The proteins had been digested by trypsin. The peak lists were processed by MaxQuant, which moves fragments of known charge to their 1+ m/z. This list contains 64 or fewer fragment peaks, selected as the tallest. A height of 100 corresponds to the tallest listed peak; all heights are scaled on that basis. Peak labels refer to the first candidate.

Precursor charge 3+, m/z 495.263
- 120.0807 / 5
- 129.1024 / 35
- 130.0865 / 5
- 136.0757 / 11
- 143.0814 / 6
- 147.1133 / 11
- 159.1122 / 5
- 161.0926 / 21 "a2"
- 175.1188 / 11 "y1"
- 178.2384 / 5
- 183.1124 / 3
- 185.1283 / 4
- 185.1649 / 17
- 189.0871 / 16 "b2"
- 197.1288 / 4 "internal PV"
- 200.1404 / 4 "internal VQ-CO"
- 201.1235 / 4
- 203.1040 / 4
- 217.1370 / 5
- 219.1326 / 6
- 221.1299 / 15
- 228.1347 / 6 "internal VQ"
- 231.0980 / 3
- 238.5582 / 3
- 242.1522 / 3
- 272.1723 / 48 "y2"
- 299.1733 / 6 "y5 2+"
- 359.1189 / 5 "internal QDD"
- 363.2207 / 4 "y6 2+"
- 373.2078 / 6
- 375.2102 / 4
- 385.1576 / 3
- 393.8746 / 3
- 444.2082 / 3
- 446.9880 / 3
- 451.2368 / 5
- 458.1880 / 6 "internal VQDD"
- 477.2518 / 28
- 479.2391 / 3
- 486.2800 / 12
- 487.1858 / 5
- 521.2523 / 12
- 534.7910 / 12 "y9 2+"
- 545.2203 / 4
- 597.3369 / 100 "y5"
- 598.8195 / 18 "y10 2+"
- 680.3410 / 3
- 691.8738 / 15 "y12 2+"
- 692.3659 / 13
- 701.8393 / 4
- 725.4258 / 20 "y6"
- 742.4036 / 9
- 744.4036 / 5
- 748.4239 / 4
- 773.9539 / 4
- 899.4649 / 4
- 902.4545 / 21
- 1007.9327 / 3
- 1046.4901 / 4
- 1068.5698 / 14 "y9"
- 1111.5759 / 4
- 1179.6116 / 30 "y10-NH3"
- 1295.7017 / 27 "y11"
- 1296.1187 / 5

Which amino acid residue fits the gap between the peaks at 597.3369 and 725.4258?
The distance between the peaks is 128.0889, which fits the residue mass of lysine (K), 128.0950.

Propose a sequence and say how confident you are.
TSVQDDIKPVEPR, probability 99%

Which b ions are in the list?
b2.

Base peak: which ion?
Peak m/z 597.3369 -> y5: the last 5 residues (PVEPR), charge 1+.

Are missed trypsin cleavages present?
No missed cleavages.